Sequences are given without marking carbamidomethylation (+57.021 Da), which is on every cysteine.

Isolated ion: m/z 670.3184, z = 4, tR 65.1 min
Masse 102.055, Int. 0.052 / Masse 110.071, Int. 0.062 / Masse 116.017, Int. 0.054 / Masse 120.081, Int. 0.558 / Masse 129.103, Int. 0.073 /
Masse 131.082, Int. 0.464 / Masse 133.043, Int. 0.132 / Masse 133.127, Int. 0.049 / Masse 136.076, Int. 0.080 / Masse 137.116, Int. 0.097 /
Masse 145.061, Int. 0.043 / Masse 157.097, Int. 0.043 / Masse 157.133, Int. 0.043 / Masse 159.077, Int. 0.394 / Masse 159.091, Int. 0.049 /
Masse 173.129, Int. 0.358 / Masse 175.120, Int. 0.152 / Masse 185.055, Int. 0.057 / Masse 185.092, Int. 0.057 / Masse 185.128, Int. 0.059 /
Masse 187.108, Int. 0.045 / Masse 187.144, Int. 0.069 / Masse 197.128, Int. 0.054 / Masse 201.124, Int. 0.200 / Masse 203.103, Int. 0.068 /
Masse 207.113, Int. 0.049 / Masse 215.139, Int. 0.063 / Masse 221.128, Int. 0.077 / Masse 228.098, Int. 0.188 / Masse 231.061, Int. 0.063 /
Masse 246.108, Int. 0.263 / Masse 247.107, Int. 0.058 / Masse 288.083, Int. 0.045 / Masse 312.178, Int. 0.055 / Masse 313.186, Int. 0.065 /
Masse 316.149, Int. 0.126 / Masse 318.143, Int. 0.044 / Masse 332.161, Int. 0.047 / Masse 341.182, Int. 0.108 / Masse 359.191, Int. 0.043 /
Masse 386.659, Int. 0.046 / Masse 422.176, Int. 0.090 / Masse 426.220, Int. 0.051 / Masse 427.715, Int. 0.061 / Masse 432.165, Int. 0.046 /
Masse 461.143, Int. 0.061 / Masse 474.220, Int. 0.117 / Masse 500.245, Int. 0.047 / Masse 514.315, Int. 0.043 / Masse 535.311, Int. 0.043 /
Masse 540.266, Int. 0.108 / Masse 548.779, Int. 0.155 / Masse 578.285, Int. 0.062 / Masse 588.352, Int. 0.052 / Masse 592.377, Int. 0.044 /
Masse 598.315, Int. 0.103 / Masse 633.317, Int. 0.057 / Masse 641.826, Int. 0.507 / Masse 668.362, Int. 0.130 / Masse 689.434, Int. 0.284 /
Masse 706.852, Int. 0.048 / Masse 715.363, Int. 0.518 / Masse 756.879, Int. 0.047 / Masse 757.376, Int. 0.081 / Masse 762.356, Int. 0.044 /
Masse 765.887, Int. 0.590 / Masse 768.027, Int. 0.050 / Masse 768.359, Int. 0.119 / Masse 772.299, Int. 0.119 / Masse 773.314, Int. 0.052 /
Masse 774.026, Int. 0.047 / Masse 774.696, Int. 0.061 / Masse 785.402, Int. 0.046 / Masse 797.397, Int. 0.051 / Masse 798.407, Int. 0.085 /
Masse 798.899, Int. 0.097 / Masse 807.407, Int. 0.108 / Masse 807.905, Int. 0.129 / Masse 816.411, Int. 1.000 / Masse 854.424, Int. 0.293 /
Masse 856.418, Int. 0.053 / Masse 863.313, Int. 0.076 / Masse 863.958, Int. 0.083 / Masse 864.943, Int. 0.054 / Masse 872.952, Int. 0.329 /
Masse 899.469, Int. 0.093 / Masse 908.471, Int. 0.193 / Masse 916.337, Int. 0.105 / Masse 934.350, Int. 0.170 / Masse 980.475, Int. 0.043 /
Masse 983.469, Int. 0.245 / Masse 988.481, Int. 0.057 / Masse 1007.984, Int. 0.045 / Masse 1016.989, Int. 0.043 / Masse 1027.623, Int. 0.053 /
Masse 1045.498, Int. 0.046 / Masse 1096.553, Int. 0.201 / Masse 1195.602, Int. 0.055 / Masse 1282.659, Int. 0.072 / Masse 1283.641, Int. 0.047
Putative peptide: SASLDN(deam)GGCALTTFSVLEGEKNNHR (99%)
Precursor mass error: +1.6 ppm
Explained intensity: 79%
Cleavages seen: 23 of 24
From protein: Sterol O-acyltransferase 1 (SOAT1, P35610)
Organism: Homo sapiens
Interpreted peaks: 102.055 (imm. E), 110.071 (imm. H), 120.081 (imm. F), 131.082 (a2), 133.043 (imm. C(cam)), 157.133 (internal-AL-CO), 159.077 (b2), 173.129 (internal-SL-CO), 175.120 (y1), 185.092 (internal-TT-H2O), 185.128 (internal-AL), 187.108 (internal-SV), 187.144 (internal-LT-CO), 197.128 (internal-LT-H2O), 201.124 (internal-SL), 203.103 (internal-TT), 215.139 (internal-LT), 228.098 (b3-H2O), 231.061 (internal-DN(deam)), 246.108 (b3), 288.083 (internal-DN(deam)G), 312.178 (y2), 316.149 (internal-SLD), 341.182 (b4-H2O), 359.191 (b4), 426.220 (y3), 427.715 (y7^2+), 474.220 (b5), 540.266 (y4), 548.779 (y9^2+), 598.315 (y10^2+), 633.317 (y11-NH3^2+), 641.826 (y11^2+), 668.362 (y5), 706.852 (y12-NH3^2+), 715.363 (y12^2+), 756.879 (y13-H2O^2+), 757.376 (y13-NH3^2+), 765.887 (y13^2+), 774.026 (y21^3+), 797.397 (y6), 807.407 (y14-H2O^2+), 807.905 (y14-NH3^2+), 816.411 (y14^2+), 854.424 (y7), 863.313 (b9), 863.958 (y15-H2O^2+), 872.952 (y15^2+), 899.469 (y16-H2O^2+), 908.471 (y16^2+), 916.337 (b10-H2O), 934.350 (b10), 983.469 (y8), 988.481 (y17^2+), 1007.984 (y18-H2O^2+), 1016.989 (y18^2+), 1045.498 (y19^2+), 1096.553 (y9), 1195.602 (y10), 1282.659 (y11)

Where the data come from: The sample was taken from Homo sapiens. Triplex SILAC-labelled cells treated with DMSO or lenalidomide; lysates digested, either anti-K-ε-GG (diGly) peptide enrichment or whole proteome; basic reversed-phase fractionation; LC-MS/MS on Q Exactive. Sample details: extract: whole proteome; method: triplex SILAC (light/medium/heavy), basic reversed-phase fractionation, Q Exactive; silac mix: light DMSO, medium lenalidomide 1 uM, heavy lenalidomide 10 uM; fraction: 05. Proteolysis was carried out with trypsin. Method used for fragmentation: HCD.